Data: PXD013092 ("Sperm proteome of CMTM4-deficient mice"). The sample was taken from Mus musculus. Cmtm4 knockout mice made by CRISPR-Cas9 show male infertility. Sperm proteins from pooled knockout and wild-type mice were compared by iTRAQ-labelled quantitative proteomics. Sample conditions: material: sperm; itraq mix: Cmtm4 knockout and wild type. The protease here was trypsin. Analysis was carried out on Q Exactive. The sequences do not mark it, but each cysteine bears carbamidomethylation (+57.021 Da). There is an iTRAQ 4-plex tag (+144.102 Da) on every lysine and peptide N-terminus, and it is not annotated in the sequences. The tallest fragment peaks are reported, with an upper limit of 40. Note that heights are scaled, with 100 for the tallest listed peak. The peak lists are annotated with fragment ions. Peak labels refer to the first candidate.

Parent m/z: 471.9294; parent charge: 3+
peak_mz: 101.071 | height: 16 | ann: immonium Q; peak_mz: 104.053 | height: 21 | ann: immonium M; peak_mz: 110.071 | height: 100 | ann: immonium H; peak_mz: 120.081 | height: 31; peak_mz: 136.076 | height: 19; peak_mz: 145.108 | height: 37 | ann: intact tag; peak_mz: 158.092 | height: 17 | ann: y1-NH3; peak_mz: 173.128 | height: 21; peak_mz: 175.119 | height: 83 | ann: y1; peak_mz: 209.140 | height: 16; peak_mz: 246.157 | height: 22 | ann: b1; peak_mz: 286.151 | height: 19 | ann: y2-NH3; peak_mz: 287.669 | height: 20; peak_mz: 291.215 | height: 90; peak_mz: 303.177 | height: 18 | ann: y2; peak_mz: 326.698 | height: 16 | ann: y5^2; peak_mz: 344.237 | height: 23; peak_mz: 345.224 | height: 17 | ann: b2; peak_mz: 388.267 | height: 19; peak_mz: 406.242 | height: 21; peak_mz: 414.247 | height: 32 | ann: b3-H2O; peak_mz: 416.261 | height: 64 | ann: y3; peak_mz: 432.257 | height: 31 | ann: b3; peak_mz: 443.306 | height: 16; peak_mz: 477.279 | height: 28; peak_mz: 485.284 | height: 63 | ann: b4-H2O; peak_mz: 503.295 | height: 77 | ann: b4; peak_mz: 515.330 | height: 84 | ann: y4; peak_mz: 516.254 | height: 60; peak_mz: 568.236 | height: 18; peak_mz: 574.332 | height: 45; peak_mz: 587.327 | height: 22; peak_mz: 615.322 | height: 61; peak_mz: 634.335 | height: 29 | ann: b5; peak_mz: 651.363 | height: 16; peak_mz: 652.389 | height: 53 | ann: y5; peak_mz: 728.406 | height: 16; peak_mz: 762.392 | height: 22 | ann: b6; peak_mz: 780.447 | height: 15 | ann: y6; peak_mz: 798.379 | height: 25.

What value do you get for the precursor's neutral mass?
Using (m/z − 1.00728) × 3, the mass is 1412.766 Da.

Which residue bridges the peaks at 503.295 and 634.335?
The spacing comes out at 131.040. That corresponds to methionine (M), residue mass 131.040.

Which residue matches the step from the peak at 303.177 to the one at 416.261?
The spacing comes out at 113.084. That corresponds to leucine or isoleucine (L/I), residue mass 113.084.

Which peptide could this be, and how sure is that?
{"TVSAMQHVLQR": "almost certain"}

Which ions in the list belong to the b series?
b1, b2, b3, b4, b5 and b6.

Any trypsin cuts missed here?
None.